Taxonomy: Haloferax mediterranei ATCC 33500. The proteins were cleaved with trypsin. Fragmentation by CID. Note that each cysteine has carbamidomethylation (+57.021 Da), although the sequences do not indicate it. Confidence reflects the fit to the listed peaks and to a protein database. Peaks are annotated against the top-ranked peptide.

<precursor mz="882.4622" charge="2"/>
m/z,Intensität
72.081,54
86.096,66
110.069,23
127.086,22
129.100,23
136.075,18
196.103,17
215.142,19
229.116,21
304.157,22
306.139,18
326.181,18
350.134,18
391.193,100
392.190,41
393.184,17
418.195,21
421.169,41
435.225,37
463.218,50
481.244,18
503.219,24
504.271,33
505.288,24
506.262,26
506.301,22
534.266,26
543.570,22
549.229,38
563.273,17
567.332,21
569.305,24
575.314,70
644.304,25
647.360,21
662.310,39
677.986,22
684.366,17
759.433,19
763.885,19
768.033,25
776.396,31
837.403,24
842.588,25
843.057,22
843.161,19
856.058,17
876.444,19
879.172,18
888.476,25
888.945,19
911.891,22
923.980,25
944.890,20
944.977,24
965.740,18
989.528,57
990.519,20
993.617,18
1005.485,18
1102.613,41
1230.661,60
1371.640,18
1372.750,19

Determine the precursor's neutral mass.
Multiplying (m/z − 1.00728) by 2 gives a neutral mass of 1762.910 Da.

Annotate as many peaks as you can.
* 86.096 = imm L/I
* 136.075 = imm Y
* 229.116 = b2
* 304.157 = y2
* 350.134 = internal DYA
* 391.193 = y3
* 421.169 = internal DYAA
* 435.225 = a4
* 463.218 = b4
* 504.271 = y4
* 506.262 = a5
* 534.266 = b5
* 575.314 = y5
* 644.304 = b7-18
* 662.310 = b7
* 759.433 = y7
* 876.444 = b9
* 888.476 = y8
* 989.528 = y9
* 1005.485 = b10
* 1102.613 = y10
* 1230.661 = y12
* 1372.750 = y14

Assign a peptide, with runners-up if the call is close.
LDYAAGALTELAAISER
P(correct): 99%